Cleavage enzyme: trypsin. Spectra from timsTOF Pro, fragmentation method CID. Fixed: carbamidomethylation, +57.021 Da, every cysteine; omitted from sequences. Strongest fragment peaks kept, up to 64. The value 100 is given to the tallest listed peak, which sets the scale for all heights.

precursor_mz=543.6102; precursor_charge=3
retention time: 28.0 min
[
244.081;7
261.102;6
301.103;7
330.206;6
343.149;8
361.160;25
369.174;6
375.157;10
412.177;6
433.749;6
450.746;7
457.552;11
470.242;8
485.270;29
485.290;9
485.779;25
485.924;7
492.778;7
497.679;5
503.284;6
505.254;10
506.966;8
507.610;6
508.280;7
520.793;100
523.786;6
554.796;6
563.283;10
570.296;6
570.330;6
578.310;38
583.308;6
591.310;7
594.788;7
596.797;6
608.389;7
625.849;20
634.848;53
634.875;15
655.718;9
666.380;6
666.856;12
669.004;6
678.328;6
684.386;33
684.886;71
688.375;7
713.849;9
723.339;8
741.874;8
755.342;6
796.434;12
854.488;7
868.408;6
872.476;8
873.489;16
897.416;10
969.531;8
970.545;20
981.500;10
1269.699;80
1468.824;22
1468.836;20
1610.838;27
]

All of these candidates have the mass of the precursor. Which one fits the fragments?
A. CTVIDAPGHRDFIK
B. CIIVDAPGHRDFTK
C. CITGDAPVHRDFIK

(A)
Matched ions (b and y): 9 for A, 1 for B and 1 for C.

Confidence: high
Matched peaks:
872.476  y7
969.531  y8
485.270  y8++
520.793  y9++
578.310  y10++
634.848  y11++
684.386  y12++
1468.824  y13
361.160  b3
741.874  b13++
854.488  y7-H2O
625.849  y11-H2O++
244.081  b2-H2O
343.149  b3-H2O